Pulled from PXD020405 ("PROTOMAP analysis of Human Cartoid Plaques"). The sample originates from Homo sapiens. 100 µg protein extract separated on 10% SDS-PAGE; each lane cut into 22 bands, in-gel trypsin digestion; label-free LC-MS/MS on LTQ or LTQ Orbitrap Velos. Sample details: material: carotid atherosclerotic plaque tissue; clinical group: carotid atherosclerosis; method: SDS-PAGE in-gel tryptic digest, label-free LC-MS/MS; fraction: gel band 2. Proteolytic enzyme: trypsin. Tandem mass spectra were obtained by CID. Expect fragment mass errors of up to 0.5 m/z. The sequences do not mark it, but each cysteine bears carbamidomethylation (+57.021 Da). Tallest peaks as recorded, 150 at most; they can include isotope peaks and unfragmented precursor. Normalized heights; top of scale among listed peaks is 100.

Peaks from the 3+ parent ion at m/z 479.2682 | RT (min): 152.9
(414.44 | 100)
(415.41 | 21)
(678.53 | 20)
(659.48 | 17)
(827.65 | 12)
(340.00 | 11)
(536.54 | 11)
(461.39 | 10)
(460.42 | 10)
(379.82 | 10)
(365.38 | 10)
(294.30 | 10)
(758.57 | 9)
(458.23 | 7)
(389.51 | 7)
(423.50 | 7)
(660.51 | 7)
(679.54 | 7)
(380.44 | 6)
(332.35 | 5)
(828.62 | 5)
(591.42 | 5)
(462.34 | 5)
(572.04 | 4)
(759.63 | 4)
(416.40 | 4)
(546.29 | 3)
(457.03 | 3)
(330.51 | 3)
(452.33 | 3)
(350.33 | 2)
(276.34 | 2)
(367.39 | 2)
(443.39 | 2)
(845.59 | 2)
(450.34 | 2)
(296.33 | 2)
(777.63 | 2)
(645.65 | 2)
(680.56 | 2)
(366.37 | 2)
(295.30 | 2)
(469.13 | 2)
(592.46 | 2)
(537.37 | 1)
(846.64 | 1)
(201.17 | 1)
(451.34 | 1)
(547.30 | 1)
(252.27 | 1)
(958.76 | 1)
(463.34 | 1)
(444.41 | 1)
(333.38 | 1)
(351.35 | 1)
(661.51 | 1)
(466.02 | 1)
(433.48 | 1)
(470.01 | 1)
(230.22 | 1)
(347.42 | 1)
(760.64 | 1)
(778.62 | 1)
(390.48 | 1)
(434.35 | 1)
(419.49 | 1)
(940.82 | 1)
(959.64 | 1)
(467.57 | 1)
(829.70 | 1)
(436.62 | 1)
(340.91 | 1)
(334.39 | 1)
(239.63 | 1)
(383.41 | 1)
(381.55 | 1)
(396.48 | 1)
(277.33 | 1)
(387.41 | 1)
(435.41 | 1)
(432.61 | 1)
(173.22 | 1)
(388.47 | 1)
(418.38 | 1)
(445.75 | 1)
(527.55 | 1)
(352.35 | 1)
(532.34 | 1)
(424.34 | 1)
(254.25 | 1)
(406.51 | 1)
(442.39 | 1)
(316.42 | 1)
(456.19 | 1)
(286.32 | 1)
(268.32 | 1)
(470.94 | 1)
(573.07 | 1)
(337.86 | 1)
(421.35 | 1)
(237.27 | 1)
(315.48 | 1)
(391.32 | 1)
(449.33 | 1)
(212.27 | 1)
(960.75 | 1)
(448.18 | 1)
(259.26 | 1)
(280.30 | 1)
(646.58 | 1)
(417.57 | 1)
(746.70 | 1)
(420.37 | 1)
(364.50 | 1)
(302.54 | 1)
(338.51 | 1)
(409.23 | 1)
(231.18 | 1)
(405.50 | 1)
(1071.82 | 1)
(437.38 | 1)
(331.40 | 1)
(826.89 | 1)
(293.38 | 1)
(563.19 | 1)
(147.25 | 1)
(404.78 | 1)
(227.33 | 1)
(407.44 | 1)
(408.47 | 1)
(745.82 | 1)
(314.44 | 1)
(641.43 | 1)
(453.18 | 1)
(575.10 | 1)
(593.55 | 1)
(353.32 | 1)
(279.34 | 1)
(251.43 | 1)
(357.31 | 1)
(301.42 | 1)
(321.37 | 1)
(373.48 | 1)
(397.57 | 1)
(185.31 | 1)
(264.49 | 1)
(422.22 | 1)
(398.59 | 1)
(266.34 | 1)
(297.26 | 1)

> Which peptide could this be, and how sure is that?
PGVEYLVSIIAM(ox)K
Assignment confidence: 0.99

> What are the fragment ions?
- y2-H2O, 276.34
- y2, 294.30
- b6²⁺, 330.51
- y6²⁺, 340.00
- y3, 365.38
- y3 iso1, 366.37
- b7²⁺, 379.82
- y7²⁺, 389.51
- b8-H2O²⁺, 414.44
- b8²⁺, 423.50
- y4-H2O, 460.42
- y4-NH3, 461.39
- b10²⁺, 536.54
- b5, 546.29
- b5 iso1, 547.30
- b11²⁺, 572.04
- y5, 591.42
- y5 iso1, 592.46
- b6, 659.48
- y6, 678.53
- y6 iso1, 679.54
- b7, 758.57
- b7 iso1, 759.63
- b8-H2O, 827.65
- b8-H2O iso1, 828.62
- b8, 845.59
- b8 iso1, 846.64

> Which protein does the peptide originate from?
Tenascin (TNC, P24821), residues 1771 to 1783.

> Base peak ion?
The ion b8-H2O²⁺ gives the peak at m/z 414.44; it corresponds to the first 8 residues (PGVEYLVS), charge 2+ after loss of water.